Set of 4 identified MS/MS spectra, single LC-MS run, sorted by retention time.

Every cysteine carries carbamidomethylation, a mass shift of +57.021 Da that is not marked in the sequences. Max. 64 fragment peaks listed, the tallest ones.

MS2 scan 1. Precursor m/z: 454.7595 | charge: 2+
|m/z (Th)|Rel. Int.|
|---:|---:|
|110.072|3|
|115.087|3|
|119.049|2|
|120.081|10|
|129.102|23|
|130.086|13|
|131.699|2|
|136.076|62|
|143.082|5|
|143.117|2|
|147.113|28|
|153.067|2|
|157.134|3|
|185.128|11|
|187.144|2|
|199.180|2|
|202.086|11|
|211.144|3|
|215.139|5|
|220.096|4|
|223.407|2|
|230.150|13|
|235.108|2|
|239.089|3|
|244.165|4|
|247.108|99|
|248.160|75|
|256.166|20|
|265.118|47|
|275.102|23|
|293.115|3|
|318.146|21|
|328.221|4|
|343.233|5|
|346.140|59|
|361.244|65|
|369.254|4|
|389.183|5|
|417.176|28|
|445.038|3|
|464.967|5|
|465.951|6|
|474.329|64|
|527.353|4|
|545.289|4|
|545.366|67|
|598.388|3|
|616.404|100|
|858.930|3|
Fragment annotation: y6+ at 616.404, y2+ at 248.160, y5+ at 545.366, y3+ at 361.244, y4+ at 474.329, Imm-Y at 136.076, b3-H2O+ at 346.140, a2+ at 265.118, b4-H2O+ at 417.176, y1+ at 147.113, b2-H2O+ at 275.102, y1-H2O+ at 129.102, AAL internal at 256.166, y1-NH3+ at 130.086, y2-H2O+ at 230.150, AL internal at 185.128, LT internal at 215.139, y3-H2O+ at 343.233, AA internal at 143.082, y5-H2O+ at 527.353, LLT internal at 328.221, y6-H2O+ at 598.388, AA-CO internal at 115.087, AL-CO internal at 157.134, b2+ at 293.115, YA internal at 235.108, LT-CO internal at 187.144
Peptide: EYAALLTK
Confidence: firm
Intensity explained: 79%; Source protein: NmrA-like family domain-containing protein 1 (NMRAL1, Q9HBL8); Organism: Homo sapiens; Precursor neutral mass: 907.504 Da

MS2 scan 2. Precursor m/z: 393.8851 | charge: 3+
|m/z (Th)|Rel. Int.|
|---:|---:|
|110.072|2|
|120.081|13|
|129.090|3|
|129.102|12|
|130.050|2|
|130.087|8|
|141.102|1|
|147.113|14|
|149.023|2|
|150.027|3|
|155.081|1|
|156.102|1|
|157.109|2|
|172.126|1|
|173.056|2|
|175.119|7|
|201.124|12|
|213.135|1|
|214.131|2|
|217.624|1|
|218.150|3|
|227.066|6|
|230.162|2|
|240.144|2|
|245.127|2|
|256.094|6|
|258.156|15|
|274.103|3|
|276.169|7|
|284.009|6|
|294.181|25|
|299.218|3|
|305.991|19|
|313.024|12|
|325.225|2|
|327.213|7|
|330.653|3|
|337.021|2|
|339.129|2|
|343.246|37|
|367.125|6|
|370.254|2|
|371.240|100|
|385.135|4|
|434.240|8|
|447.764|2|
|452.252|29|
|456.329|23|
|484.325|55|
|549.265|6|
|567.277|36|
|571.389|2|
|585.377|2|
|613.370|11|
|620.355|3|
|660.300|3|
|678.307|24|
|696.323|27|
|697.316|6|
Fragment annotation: b3+ at 371.240, b4+ at 484.325, a3+ at 343.246, y5+ at 567.277, y4+ at 452.252, y6+ at 696.323, y2+ at 294.181, y6-H2O+ at 678.307, a4+ at 456.329, b2+ at 258.156, y1+ at 147.113, Imm-F at 120.081, y1-H2O+ at 129.102, b5+ at 613.370, y4-H2O+ at 434.240, y1-NH3+ at 130.087, y2-H2O+ at 276.169, y5-H2O+ at 549.265, DGT-H2O internal at 256.094, DGT internal at 274.103, DG internal at 173.056, a5+ at 585.377, a2+ at 230.162, b2-H2O+ at 240.144, y4-H2O++ at 217.624
Peptide: RTLLEDGTFK
Confidence: firm
Intensity explained: 78%; Source protein: NmrA-like family domain-containing protein 1 (NMRAL1, Q9HBL8); Organism: Homo sapiens; Precursor neutral mass: 1178.633 Da

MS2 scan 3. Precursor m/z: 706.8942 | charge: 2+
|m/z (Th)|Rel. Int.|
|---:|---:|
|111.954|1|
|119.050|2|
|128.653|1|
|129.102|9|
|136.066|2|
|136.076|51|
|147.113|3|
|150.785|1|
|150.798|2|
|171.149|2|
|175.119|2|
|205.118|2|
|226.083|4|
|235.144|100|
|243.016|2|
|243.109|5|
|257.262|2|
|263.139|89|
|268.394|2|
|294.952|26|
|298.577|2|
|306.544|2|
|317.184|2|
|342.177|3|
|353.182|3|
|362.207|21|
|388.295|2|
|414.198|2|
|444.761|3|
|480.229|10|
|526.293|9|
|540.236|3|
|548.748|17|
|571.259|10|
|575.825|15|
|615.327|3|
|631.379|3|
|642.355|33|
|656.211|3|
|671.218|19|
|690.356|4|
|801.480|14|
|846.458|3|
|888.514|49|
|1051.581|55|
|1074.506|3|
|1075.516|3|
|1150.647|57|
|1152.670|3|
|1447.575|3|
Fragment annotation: a2+ at 235.144, b2+ at 263.139, y10+ at 1150.647, y9+ at 1051.581, Imm-Y at 136.076, y8+ at 888.514, b3+ at 362.207, y10++ at 575.825, y7+ at 801.480, y9++ at 526.293, y1-H2O+ at 129.102, y1+ at 147.113, y5+ at 631.379, y8++ at 444.761, GLEN internal at 414.198, y3+ at 388.295
Peptide: YVVYSGLENIKK
Confidence: firm
Intensity explained: 72%; Source protein: NmrA-like family domain-containing protein 1 (NMRAL1, Q9HBL8); Organism: Homo sapiens; Precursor neutral mass: 1411.774 Da

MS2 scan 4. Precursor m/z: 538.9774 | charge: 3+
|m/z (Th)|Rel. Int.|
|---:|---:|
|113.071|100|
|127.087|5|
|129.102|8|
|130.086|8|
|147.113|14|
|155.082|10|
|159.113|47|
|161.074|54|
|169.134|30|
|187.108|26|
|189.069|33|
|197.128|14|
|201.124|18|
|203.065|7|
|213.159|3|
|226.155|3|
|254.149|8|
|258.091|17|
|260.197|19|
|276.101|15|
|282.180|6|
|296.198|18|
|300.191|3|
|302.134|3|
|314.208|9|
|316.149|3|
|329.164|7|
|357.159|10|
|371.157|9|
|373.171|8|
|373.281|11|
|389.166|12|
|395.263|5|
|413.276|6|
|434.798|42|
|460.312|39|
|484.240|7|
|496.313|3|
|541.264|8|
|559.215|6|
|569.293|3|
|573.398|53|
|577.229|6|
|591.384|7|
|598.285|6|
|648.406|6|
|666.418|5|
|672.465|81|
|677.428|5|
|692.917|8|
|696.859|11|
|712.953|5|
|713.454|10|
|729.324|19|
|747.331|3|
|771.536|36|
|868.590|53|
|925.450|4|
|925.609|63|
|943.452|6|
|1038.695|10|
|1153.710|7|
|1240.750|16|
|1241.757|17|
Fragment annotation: y6+ at 672.465, y9+ at 925.609, a2+ at 161.074, y8+ at 868.590, y5+ at 573.398, SV-CO internal at 159.113, y8++ at 434.798, y4+ at 460.312, y7+ at 771.536, b2+ at 189.069, PV-CO internal at 169.134, SV internal at 187.108, y2+ at 260.197, b8-H2O+ at 729.324, PVV internal at 296.198, LS internal at 201.124, b3-H2O+ at 258.091, y12+ M+1 at 1241.757, y12+ at 1240.750, b3+ at 276.101, PV internal at 197.128, y1+ at 147.113, SVSD internal at 389.166, y3+ at 373.281, b4-H2O+ at 357.159, GP internal at 155.082, y10+ at 1038.695, LSL internal at 314.208, SDLG internal at 373.171, GPV internal at 254.149, y1-NH3+ at 130.086, y1-H2O+ at 129.102, SD internal at 203.065, y11+ at 1153.710, VLS-H2O internal at 282.180, b6-H2O+ at 559.215, VLSL internal at 413.276, b6+ at 577.229, b10+ at 943.452, GP-CO internal at 127.087, b10-H2O+ at 925.450, VL internal at 213.159, SDL internal at 316.149, VLS internal at 300.191, VSD internal at 302.134, b8+ at 747.331, PVVLS internal at 496.313
Peptide: GMSVSDLGPVVLSLLK
Confidence: firm
Intensity explained: 81%; Source protein: NmrA-like family domain-containing protein 1 (NMRAL1, Q9HBL8); Organism: Homo sapiens; Precursor neutral mass: 1613.910 Da

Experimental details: The sample is from Homo sapiens. Fragmentation used: HCD.